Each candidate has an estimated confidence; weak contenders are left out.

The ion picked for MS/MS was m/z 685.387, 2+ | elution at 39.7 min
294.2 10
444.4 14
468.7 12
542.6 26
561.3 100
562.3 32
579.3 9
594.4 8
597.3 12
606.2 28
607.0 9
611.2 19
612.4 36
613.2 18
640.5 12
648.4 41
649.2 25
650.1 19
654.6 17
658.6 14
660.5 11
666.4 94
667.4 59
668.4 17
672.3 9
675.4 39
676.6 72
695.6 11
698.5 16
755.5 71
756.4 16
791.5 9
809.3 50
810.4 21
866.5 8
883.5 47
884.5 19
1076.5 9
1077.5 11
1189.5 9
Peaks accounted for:
561.3  y(5)
676.6  parent-H2O++
755.5  y(7)
809.3  b(9)
883.5  y(8)
562.3  y(5) isotope
542.6  y(10)++
810.4  b(9) isotope
884.5  y(8) isotope
698.5  y(6)
756.4  y(7) isotope
597.3  b(7)-H2O
294.2  y(2)
1189.5  b(13)
1076.5  b(12)
672.3  b(8)
866.5  y(8)-NH3
Matches:
- ASGASLQGHPAVLR[+6.0201]	confident
Mods: a heavy SILAC label on R14
Elemental formula: C52[13C]6H98N20O18
Theoretical neutral mass: 1368.7569 Da
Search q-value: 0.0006
Protein: Neuroguidin (Ngdn, Q9DB96)
Species: Mus musculus
Order not shown by the fragments: A1-A4, S5-L6, P10-V12

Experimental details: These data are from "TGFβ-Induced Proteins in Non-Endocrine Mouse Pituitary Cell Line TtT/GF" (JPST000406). This sample is of Mus musculus origin. Sample details: strain: TtT/GF; material: cultured cells; silac mix: vehicle (light) and TGFβ (heavy); fraction: fraction 23. Cleavage enzyme: trypsin. Note that the instrument was LTQ Orbitrap. Expect fragment mass errors of up to 0.5 m/z.